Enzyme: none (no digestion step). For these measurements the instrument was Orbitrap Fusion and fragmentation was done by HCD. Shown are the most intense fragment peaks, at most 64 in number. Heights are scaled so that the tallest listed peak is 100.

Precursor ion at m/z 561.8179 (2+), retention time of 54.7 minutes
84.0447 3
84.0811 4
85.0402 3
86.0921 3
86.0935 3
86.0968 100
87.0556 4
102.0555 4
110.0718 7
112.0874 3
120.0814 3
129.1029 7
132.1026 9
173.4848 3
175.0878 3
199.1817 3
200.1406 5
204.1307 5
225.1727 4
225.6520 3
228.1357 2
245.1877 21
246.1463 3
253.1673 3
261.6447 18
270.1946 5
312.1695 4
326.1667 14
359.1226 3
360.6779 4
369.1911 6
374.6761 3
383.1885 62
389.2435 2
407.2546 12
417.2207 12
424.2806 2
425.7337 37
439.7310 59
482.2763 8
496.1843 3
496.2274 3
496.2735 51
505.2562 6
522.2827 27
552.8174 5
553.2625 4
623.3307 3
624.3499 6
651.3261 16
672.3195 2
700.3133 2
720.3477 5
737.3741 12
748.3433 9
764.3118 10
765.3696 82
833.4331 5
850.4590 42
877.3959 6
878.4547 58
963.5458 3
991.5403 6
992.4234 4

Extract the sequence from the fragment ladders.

The neutral mass of the precursor (m/z 561.8179, 2+) is 1121.621 Da.

The b ions, taken from the N-terminus, build up from a proton (1.007):
b2 270.1946: +269.1873 = a gap consistent with L/I + R
b3 407.2546: +137.0600 = H
b4 522.2827: +115.0281 = D
b5 651.3261: +129.0434 = E
b6 765.3696: +114.0435 = N
b7 878.4547: +113.0851 = L/I
b8 991.5403: +113.0856 = L/I
Final b -> MH+ less water: 113.08 = L/I

Combined: [269.1873 Da]HDENLLL. These steps give only the mass of each gap. L = Leu or Ile.

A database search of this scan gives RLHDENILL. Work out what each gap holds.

The gap of 269.1873 is RL, calculated 269.185.
Its calculated mass is 1121.619 Da, and the precursor gives 1121.621.

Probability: 0.99
Peak annotations: imm(E-H2O) 84.0447 | imm(L/I) 86.0968 | imm(N) 87.0556 | imm(E) 102.0555 | imm(H) 110.0718 | imm(R-NH3) 112.0874 | y(1) 132.1026 | internal NI-CO 200.1406 | internal NI 228.1357 | y(2) 245.1877 | b(2)-NH3 253.1673 | b(4)++ 261.6447 | b(2) 270.1946 | b(5)++ 326.1667 | internal DEN 359.1226 | b(6)-NH3++ 374.6761 | b(6)++ 383.1885 | b(3)-H2O 389.2435 | b(3) 407.2546 | b(7)++ 439.7310 | internal HDEN 496.1843 | b(8)++ 496.2735 | b(4)-NH3 505.2562 | b(4) 522.2827 | p-H2O++ 552.8174 | a(5) 623.3307 | b(5) 651.3261 | a(6) 737.3741 | b(6)-NH3 748.3433 | b(6) 765.3696 | a(7) 850.4590 | b(7) 878.4547 | a(8) 963.5458 | b(8) 991.5403